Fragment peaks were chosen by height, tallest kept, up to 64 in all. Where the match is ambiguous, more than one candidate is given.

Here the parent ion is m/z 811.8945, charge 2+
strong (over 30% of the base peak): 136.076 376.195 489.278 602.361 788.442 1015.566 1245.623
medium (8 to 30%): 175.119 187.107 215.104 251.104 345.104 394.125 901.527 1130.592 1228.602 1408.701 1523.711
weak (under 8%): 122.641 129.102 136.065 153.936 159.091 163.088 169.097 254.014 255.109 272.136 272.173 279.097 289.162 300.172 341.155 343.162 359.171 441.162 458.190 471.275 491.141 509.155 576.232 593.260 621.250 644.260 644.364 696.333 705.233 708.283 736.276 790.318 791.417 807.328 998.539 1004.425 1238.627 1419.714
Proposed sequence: VDYN(deam)DNLWILSNR
ID confidence: 99%
PTMs: deamidation on N4
Formula: C72H107N19O24
Calculated monoisotopic mass: 1621.7736 Da
Mass error: +0.5 ppm
Explained intensity: 91%
Cleavages seen: 12 of 12
Measured neutral mass: 1621.774 Da
Order taken from the database: none
Fragment assignments:
136.076,Imm-Y
159.091,Imm-W
175.119,y1
187.107,a2
215.104,b2
251.104,internal DY-CO
272.136,y2-NH3
279.097,internal DY
289.162,y2
300.172,internal LW
343.162,internal DNL
345.104,internal N(deam)DN
359.171,y3-NH3
376.195,y3
394.125,internal DYN(deam)
458.190,internal N(deam)DNL
489.278,y4
509.155,internal DYN(deam)D
602.361,y5
696.333,y11-NH3^2+
705.233,b6-NH3
788.442,y6
901.527,y7
998.539,y8-NH3
1015.566,y8
1130.592,y9
1228.602,y10-NH3
1245.623,y10
1408.701,y11
1523.711,y12

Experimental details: Species in the dataset: Spodoptera frugiperda and Trichoplusia ni. Sample conditions: strain: High Five; material: cells; extract: tryptic peptides, high pH reversed-phase prefractionated; method: MaxQuant Andromeda peak list, HCD FTMS. The proteins had been digested by trypsin. Fragment peaks have been charge-reduced to 1+ wherever their charge could be determined.